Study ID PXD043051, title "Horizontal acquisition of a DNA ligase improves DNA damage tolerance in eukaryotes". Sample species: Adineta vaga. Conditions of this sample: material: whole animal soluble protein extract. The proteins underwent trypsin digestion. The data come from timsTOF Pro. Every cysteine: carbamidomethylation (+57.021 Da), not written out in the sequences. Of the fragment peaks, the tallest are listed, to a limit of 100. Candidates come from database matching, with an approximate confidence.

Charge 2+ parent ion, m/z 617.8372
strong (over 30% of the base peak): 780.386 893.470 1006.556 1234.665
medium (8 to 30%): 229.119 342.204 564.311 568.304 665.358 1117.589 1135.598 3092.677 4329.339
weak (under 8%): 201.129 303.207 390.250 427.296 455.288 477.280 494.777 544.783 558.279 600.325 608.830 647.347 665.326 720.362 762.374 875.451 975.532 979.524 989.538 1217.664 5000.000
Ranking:
#1 VEIIDTSSSKR, 0.99
Elemental formula: C51H91N15O20; Calculated mass: 1233.6565 Da; Intensity explained: 92%; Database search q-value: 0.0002; Protein match: Small ribosomal subunit protein eS28 (BJG266_LOCUS10844, A0A819F1D2); Residues the ladder does not order: S9-R11
Fragment annotation: b2 229.12 | b3 342.20 | y3 390.25 | a4 427.30 | b4 455.29 | y4 477.28 | y9-H2O²⁺ 494.78 | y5 564.31 | y10²⁺ 568.30 | prec-H2O²⁺ 608.83 | y6-H2O 647.35 | y6 665.36 | y7-H2O 762.37 | y7 780.39 | y8-H2O 875.45 | y8 893.47 | y9-NH3 989.54 | y9 1006.56 | y10-H2O 1117.59 | y10 1135.60 | prec 1234.67